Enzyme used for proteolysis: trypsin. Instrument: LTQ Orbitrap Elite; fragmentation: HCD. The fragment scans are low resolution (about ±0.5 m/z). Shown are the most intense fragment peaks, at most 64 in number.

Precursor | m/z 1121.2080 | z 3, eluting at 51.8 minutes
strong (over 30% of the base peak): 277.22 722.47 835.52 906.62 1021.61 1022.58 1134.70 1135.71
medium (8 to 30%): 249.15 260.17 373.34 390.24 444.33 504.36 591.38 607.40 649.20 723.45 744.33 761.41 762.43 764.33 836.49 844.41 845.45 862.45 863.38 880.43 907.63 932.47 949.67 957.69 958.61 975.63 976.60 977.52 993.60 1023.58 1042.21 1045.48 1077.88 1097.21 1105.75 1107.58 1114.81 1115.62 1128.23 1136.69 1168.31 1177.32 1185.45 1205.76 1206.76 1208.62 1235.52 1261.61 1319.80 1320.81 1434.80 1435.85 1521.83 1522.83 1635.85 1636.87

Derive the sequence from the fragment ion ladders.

The precursor ion (m/z 1121.2080, charge 3+) has a neutral mass of 3360.602 Da.

y-ion ladder, read starting at the C-terminus, from H2O plus a proton (19.018):
y2 260.17: +241.15 = possibly K/Q + L/I (order not shown)
y3 373.34: +113.17 = L/I
y4 444.33: +70.99 = A
y5 607.40: +163.07 = Y
y6 722.47: +115.07 = D
y7 835.52: +113.05 = L/I
y8 906.62: +71.10 = A
y9 1021.61: +114.99 = D
y10 1134.70: +113.09 = L/I
y11 1205.76: +71.06 = A
y12 1319.80: +114.04 = N
y13 1434.80: +115.00 = D
y14 1521.83: +87.03 = S
y15 1635.85: +114.02 = N
Delta (MH+ - last y): 1725.76 = a gap that this step does not resolve

The b series goes from the N-terminus, and its starting value is a proton (1.007):
b2 277.22: +276.21 = possibly E + F, or E + M(+15.99), or L/I + Y (order not shown)
b3 390.24: +113.02 = L/I
b4 504.36: +114.12 = N
b5 591.38: +87.02 = S
b 880.43: +289.05 = possibly C + W (order not shown)
b 993.60: +113.17 = L/I
b 1107.58: +113.98 = N
b 1208.62: +101.04 = T

Given the precursor mass, the b ion at 1208.62 and the y ion at 1635.85 break bonds that are 518.15 apart: a gap that this step does not resolve

Together the steps give [gap 276.21]LNS[gap 289.05]LNT[gap 518.15]NSDNALDALDYAL[gap 241.15], with each open stretch written as its mass. Mass does not tell L from I, so L stands for either.

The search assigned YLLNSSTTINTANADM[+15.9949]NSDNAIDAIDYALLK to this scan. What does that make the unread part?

YL accounts for the 276.21 gap (calc. 276.147).
STT accounts for the 289.05 gap (calc. 289.127).
ANADM[+15.9949] accounts for the 518.15 gap (calc. 518.179).
LK accounts for the 241.15 gap (calc. 241.179).
The whole peptide comes to 3360.603 Da, against 3360.602 measured.

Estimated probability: 99%
Peak labels: 249.15 = a2 | 260.17 = y2 | 277.22 = b2 | 373.34 = y3 | 390.24 = b3 | 444.33 = y4 | 504.36 = b4 | 591.38 = b5 | 607.40 = y5 | 722.47 = y6 | 723.45 = y6 isotope | 761.41 = b7-H2O or y14^2+ | 762.43 = b7-NH3 | 835.52 = y7 | 836.49 = y7 isotope | 862.45 = b8-H2O | 880.43 = b8 | 906.62 = y8 | 907.63 = y8 isotope | 949.67 = y17^2+ | 975.63 = b9-H2O | 993.60 = b9 | 1021.61 = y9 | 1022.58 = y9 isotope | 1042.21 = y19^2+ | 1077.88 = y20^2+ | 1105.75 = b21-H2O^2+ | 1107.58 = b10 | 1114.81 = b21^2+ | 1128.23 = y21^2+ | 1134.70 = y10 | 1135.71 = y10 isotope | 1185.45 = y22^2+ | 1205.76 = y11 | 1206.76 = y11 isotope | 1208.62 = b11 | 1261.61 = b12-H2O | 1319.80 = y12 | 1434.80 = y13 | 1435.85 = y13 isotope | 1521.83 = y14 | 1522.83 = y14 isotope | 1635.85 = y15 | 1636.87 = y15 isotope